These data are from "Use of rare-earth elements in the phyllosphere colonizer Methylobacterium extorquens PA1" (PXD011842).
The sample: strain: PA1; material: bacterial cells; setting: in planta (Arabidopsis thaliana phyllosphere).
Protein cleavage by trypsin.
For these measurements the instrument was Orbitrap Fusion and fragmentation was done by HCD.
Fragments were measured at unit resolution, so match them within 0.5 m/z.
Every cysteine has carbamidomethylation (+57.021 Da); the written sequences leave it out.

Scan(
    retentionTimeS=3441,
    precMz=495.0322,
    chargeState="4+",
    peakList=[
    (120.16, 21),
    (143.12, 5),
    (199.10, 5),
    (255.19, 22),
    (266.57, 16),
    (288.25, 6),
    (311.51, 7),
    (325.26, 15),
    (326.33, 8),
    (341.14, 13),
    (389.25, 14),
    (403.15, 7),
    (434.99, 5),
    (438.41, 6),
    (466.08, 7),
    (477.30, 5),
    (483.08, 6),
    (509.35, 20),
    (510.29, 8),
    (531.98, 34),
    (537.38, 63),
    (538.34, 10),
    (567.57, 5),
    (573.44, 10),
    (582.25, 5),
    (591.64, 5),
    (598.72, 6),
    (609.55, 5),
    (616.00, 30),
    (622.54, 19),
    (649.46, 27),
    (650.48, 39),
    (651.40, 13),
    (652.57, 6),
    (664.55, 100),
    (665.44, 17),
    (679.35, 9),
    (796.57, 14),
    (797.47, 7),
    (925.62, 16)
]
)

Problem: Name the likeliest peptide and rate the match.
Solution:
1. AIRPVLPPAHEFPYTIR (prob. 0.99)

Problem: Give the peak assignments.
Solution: 120.16 -> Imm-F, 288.25 -> y(2), 325.26 -> y(5)^2+, 341.14 -> b(3), 389.25 -> y(3), 438.41 -> b(4), 509.35 -> a(5), 531.98 -> y(8)^2+, 537.38 -> b(5), 538.34 -> b(5) 13C, 567.57 -> y(9)^2+, 591.64 -> b(11)^2+, 598.72 -> y(15)^3+, 616.00 -> y(10)^2+, 622.54 -> a(6), 649.46 -> y(5), 650.48 -> b(6), 651.40 -> b(6) 13C, 664.55 -> y(11)^2+, 796.57 -> y(6), 797.47 -> y(6) 13C, 925.62 -> y(7)

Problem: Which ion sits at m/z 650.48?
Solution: m/z 650.48 represents b(6), namely the first 6 residues (AIRPVL), charge 1+.

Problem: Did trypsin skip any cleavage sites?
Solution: None.